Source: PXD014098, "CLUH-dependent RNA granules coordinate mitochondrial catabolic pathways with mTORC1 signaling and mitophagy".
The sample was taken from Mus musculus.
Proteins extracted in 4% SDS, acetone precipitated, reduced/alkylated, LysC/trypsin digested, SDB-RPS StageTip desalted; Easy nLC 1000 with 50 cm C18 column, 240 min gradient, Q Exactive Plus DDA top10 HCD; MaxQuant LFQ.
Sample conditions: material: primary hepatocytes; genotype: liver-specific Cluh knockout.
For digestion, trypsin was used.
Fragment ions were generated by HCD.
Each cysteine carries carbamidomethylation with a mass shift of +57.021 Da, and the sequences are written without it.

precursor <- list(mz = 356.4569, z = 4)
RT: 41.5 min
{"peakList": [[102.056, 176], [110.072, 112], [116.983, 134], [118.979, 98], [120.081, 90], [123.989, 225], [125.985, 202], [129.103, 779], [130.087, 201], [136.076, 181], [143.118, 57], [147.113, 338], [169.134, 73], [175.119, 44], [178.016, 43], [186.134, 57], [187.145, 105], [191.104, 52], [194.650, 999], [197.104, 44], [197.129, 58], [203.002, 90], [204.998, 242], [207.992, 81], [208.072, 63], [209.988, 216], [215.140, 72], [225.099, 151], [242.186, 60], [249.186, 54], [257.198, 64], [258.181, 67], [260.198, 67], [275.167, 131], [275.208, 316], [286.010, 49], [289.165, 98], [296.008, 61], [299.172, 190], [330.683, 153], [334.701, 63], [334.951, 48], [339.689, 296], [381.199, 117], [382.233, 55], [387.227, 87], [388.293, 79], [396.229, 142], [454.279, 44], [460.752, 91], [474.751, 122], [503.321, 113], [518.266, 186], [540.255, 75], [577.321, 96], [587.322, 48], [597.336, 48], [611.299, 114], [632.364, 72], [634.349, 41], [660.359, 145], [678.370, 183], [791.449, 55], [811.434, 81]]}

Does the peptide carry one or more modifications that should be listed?
Modifications to report: none.

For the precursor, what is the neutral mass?
In daltons, 1421.798, from (m/z − 1.00728) × 4.

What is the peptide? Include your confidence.
SHRPVTLEDLKK
Reliability: 0.99

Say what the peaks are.
- imm. E, 102.056
- imm. H, 110.072
- y1-H2O, 129.103
- y1-NH3, 130.087
- y1, 147.113
- int(PV-CO), 169.134
- y3-NH3++, 186.134
- int(TL-CO), 187.145
- b3++, 191.104
- y3++, 194.650
- a2, 197.104
- int(PV), 197.129
- int(TL), 215.140
- b2, 225.099
- int(LK), 242.186
- y2-H2O, 257.198
- y2-NH3, 258.181
- y2, 275.208
- b5++, 289.165
- b6-H2O++, 330.683
- y11++++, 334.701
- y11++++ isotope, 334.951
- b6++, 339.689
- b3, 381.199
- b7-H2O++, 387.227
- y3, 388.293
- b7++, 396.229
- int(RPVT), 454.279
- b8++, 460.752
- y4, 503.321
- b9++, 518.266
- b5, 577.321
- y5, 632.364
- b6-H2O, 660.359
- b6, 678.370
- b7, 791.449